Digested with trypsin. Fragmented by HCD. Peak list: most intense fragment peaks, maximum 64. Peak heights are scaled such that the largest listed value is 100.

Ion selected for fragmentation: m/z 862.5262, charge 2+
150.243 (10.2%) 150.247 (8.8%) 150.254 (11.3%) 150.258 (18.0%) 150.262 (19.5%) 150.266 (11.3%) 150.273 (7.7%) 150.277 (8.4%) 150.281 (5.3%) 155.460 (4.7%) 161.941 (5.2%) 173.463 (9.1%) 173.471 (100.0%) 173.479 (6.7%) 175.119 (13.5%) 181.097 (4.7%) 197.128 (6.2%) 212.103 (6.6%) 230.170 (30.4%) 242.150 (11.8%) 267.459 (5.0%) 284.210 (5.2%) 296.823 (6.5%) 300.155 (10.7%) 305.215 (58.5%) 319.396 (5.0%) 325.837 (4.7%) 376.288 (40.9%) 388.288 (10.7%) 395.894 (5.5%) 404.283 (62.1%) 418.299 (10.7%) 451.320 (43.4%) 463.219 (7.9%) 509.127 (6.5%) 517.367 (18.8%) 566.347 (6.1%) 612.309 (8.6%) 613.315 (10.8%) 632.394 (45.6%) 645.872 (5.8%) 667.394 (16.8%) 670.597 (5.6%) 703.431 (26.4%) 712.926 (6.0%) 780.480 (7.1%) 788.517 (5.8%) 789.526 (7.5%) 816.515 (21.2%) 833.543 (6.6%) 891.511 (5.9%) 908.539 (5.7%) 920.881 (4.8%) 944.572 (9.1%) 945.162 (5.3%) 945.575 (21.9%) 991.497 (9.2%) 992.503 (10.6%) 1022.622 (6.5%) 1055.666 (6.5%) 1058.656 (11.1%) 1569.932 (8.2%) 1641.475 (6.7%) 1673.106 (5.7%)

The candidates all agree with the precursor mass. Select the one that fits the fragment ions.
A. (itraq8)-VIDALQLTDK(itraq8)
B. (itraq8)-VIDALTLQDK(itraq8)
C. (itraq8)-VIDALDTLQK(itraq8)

The answer is A, (itraq8)-VIDALQLTDK(itraq8).

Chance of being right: 99%
Fragment ions:
300.155 int. IDA
305.215 intact tag
376.288 a1
404.283 b1
451.320 y1
517.367 b2
566.347 y2
632.394 b3
667.394 y3
703.431 b4
780.480 y4
788.517 a5
816.515 b5
891.511 y5-17
908.539 y5
944.572 b6